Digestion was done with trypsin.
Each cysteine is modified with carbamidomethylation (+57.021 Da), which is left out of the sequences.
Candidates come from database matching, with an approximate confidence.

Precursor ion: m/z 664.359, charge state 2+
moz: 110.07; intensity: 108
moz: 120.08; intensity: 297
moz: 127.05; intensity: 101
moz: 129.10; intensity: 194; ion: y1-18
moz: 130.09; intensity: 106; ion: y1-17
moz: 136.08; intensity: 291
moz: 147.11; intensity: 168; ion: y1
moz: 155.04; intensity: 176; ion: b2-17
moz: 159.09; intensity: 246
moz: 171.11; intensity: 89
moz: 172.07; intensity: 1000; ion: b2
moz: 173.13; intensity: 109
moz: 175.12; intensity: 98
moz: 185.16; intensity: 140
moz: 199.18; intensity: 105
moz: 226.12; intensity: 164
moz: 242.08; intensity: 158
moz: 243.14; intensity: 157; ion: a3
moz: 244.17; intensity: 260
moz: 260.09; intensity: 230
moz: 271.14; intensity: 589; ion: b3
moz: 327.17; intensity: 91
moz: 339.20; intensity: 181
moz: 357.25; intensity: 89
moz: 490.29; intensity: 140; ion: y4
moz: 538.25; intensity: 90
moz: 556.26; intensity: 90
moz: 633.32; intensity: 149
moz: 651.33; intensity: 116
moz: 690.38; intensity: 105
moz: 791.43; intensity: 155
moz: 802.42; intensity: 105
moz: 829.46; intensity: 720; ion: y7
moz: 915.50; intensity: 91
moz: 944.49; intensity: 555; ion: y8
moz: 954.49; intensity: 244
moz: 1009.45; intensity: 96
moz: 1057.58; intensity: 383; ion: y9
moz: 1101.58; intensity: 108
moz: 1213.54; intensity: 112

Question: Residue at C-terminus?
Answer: Lysine (K).

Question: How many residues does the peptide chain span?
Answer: 12 residues.

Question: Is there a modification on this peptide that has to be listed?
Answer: Negative.

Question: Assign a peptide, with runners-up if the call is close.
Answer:
1. GNVIDPLETIEK (prob. 99%)

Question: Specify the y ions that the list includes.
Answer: y1, y4, y7, y8 and y9.